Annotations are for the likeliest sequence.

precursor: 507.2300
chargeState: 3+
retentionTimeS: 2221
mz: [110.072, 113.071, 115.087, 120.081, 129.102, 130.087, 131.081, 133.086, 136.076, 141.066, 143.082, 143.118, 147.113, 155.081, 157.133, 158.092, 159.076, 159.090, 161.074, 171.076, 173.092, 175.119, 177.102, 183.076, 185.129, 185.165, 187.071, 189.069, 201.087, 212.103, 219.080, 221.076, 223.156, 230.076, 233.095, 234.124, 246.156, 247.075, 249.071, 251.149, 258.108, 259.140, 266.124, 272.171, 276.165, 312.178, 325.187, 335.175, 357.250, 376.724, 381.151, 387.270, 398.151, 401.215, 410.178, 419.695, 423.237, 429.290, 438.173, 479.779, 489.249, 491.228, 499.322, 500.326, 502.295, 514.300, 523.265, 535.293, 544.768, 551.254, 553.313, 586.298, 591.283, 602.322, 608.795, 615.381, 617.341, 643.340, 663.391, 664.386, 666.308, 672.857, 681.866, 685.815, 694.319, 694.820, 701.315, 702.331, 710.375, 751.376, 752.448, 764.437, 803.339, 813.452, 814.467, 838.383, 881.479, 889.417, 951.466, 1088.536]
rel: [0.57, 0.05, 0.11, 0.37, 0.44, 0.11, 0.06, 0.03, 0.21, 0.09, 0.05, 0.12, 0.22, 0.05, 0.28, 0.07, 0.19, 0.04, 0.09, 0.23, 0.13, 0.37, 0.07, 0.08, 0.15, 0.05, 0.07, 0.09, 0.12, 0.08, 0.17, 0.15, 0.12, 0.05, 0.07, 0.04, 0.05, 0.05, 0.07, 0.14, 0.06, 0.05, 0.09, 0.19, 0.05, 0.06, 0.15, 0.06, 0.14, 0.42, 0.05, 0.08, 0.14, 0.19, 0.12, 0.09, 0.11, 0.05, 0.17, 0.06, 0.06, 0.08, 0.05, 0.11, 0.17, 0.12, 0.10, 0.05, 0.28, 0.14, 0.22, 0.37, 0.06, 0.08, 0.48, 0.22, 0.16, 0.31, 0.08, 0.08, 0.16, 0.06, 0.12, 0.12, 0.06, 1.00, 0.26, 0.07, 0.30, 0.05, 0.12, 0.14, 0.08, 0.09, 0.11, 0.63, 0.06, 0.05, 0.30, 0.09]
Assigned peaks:
110.072: imm(H)
120.081: imm(F)
136.076: imm(Y)
158.092: y1-NH3
161.074: a2
175.119: y1
189.069: b2
230.076: int GDG
259.140: y2-NH3
266.124: int GAH
276.165: y2
381.151: int DGAH
410.178: b8²⁺
419.695: y6²⁺
423.237: y3
544.768: y8²⁺
586.298: y4
608.795: y10²⁺
666.308: y11²⁺
685.815: y12-H2O²⁺
694.820: y12²⁺
838.383: y6
951.466: y7
1088.536: y8
Best match: MGDGAHLHDYFTR [99%]
Modified residues: none
Molecular formula: C66H94N20O20S
Calculated monoisotopic mass: 1518.6674 Da
Precursor error: +0.5 ppm
Cleavages seen: 11 of 12
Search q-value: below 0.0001
From protein: prephenate dehydrogenase (Pden_1408, A1B1W5)
Order not fixed by the main ion series: G4-A5

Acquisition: The origin of the sample is Paracoccus denitrificans SD1. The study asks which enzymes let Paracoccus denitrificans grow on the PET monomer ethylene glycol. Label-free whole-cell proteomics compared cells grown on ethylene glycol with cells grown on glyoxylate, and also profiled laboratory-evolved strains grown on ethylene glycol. Sample conditions: material: cells. The peptides come from proteins digested with trypsin. Fragment spectra were generated by HCD and measured on Orbitrap Exploris 480.